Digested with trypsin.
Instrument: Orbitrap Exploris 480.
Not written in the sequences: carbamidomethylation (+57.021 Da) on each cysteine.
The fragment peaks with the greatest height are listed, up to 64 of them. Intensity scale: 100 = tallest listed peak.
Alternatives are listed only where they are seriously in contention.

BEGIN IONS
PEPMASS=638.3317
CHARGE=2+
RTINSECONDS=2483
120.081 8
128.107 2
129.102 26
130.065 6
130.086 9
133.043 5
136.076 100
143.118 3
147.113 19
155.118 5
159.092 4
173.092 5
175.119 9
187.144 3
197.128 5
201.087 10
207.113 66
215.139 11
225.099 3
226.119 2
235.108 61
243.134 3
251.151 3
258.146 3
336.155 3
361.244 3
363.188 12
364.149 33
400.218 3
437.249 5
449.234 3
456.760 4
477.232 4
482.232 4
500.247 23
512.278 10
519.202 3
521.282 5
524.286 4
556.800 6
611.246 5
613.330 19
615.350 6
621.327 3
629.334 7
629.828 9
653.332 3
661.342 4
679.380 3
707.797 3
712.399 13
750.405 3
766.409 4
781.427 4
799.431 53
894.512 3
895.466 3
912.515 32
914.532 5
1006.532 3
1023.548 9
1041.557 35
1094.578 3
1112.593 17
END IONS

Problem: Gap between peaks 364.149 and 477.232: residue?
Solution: Gap 113.083: leucine or isoleucine (L/I), residue mass 113.084.

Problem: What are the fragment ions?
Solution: y1-H2O at 129.102, y1-NH3 at 130.086, immonium Y at 136.076, y1 at 147.113, int(AE-CO) at 173.092, int(AE) at 201.087, a2 at 207.113, int(EL-CO) at 215.139, int(HS) at 225.099, b2 at 235.108, int(EL) at 243.134, int(LH) at 251.151, y2-H2O at 258.146, a3 at 336.155, y3 at 363.188, b3 at 364.149, y7 2+ at 400.218, int(SVLH) at 437.249, y8 2+ at 456.760, b4 at 477.232, y4-H2O at 482.232, y4 at 500.247, y9-H2O 2+ at 512.278, y9 2+ at 521.282, y10 2+ at 556.800, y5 at 613.330, y6 at 712.399, y7-H2O at 781.427, y7 at 799.431, y8-H2O at 894.512, b8-H2O at 895.466, y8 at 912.515, y9-H2O at 1023.548, y9 at 1041.557, y10-H2O at 1094.578, y10 at 1112.593

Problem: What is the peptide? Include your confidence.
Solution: YAELSVLHSEK (high, 99%)

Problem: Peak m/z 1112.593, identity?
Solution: The signal at m/z 1112.593 is annotated y10: the last 10 residues (AELSVLHSEK), charge 1+.

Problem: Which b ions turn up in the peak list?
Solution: b2, b3 and b4.

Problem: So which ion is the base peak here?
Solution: The peak at m/z 136.076 is the ion immonium Y, which here means the immonium ion of tyrosine.

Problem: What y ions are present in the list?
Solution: y1, y3, y4, y5, y6, y7, y8, y9 and y10.